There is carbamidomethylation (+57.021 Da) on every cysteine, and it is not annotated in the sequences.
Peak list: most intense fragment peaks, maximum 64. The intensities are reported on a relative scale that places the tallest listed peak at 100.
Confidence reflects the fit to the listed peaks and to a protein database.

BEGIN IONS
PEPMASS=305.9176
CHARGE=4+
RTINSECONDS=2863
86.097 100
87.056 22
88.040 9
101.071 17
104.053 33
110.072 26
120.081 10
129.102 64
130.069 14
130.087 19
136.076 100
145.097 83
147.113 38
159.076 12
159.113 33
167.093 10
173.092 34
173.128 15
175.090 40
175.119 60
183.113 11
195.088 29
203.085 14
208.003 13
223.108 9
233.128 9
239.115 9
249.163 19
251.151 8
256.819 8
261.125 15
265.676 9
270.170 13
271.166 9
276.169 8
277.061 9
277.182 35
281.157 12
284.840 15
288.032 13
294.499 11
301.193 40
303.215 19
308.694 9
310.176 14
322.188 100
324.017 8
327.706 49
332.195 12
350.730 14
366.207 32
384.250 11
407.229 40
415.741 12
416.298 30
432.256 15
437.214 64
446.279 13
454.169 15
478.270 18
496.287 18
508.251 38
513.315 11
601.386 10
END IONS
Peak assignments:
y1 +R: 175.12
y2 +K: 303.22
y3 +L: 416.30
y4++ +H: 277.18
y5++ +T: 327.71
y6++ +L: 384.25
b2 +GH: 195.09
b5 +SGD: 454.17
a2: 167.09
immonium L/I: 86.10
immonium D: 88.04
immonium H: 110.07
Call: GHSGDLTHLKR (99%)
Mods: none; Elemental formula: C51H85N19O16; Theoretical neutral mass: 1219.6422 Da; Mass error: -0.7 ppm; Explained intensity: 24%; Bond coverage: 7 of 10; Protein's organism: Saccharomyces cerevisiae; Measured neutral mass: 1219.641 Da; Residues whose order the peaks leave open: G1-H2, S3-D5

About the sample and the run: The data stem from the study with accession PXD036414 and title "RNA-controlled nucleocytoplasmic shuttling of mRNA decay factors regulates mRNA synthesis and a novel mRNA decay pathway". Taxonomy: Saccharomyces cerevisiae. The study asks how nucleocytoplasmic shuttling of the yeast mRNA decay factor Xrn1, imported by the karyopherin Kap120 through two nuclear localization sequences, controls mRNA synthesis and decay. Proteomics runs profile the interactome of FLAG-tagged Xrn1 purified from yeast. Sample details: treatment: anti-FLAG pull-down (bait Xrn1-FLAG); extract: SDS-PAGE in-gel tryptic digest. Protein digestion was performed with trypsin. Instrument and fragmentation method: Q Exactive, HCD.